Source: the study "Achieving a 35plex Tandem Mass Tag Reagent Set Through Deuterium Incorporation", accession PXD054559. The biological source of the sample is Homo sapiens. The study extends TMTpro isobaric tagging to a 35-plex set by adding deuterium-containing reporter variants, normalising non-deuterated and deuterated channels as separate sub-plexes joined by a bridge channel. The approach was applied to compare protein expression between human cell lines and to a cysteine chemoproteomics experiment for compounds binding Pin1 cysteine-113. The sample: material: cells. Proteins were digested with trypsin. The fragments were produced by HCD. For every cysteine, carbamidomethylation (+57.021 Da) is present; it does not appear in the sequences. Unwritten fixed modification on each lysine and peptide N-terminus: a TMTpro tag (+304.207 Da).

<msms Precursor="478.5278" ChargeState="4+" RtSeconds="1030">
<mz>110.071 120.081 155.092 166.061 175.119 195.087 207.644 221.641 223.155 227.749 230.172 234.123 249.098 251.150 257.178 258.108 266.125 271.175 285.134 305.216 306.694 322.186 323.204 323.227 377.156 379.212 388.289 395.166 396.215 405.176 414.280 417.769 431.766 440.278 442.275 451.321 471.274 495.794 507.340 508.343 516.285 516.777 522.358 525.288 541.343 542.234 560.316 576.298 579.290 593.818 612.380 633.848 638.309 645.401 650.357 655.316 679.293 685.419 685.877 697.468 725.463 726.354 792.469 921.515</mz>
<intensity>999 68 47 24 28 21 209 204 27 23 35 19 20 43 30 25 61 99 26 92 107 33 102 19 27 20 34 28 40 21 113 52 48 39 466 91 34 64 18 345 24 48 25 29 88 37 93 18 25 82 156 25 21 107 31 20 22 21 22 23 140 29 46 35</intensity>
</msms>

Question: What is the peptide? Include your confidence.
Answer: HVALHQEFHGK
P(correct): 0.99

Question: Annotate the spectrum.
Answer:
- 451.321: y1
- 508.343: y2
- 645.401: y3
- 323.204: y3++
- 792.469: y4
- 921.515: y5
- 525.288: y6++
- 593.818: y7++
- 396.215: y7+++
- 650.357: y8++
- 685.877: y9++
- 442.275: b1
- 221.641: b1++
- 541.343: b2
- 271.175: b2++
- 612.380: b3
- 306.694: b3++
- 725.463: b4
- 431.766: b5++
- 495.794: b6++
- 560.316: b7++
- 633.848: b8++
- 516.285: y6-H2O++
- 516.777: y6-NH3++
- 414.280: a1
- 697.468: a4
- 195.087: HG internal
- 223.155: LH-CO internal
- 251.150: LH internal
- 258.108: QE internal
- 266.125: HQ internal
- 285.134: FH internal
- 322.186: ALH internal
- 377.156: HQE-H2O internal
- 379.212: LHQ internal
- 395.166: HQE internal
- 405.176: QEF internal
- 542.234: HQEF internal
- 110.071: imm. H
- 120.081: imm. F
- 305.216: whole tag

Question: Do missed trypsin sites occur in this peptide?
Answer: Missed cleavages: none.

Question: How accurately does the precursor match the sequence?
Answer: Theoretical m/z 478.5266; mass error +2.6 ppm.

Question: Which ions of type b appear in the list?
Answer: b1, b2, b3, b4, b5, b6, b7 and b8.